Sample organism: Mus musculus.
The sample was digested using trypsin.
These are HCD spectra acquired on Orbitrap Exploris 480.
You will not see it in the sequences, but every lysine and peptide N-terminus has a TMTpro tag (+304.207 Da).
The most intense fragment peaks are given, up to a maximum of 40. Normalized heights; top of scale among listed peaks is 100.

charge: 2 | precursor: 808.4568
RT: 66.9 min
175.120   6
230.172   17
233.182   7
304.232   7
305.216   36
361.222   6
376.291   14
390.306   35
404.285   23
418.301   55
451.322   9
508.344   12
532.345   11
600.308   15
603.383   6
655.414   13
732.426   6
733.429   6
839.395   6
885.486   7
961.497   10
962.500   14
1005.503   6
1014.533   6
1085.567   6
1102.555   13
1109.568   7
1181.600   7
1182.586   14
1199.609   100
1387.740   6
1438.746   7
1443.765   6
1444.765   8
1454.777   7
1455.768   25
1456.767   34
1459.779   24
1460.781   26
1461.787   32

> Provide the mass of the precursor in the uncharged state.
In daltons, 1614.899, from (m/z − 1.00728) × 2.

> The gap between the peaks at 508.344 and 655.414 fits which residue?
Difference 147.070, in line with phenylalanine (F) (residue mass 147.068).

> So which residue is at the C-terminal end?
Lysine, written K.

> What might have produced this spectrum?
VQAENDFGK (99%)

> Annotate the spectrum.
m/z 451.322: y1
m/z 508.344: y2
m/z 655.414: y3
m/z 404.285: b1
m/z 532.345: b2
m/z 603.383: b3
m/z 732.426: b4
m/z 961.497: b6
m/z 376.291: a1
m/z 305.216: whole tag
Further peaks fit a co-eluting peptide: IPPNSSNLEVSR [z=2] - y1 175.120, y3 361.222, y9 1005.503, y10 1102.555, y11 1199.609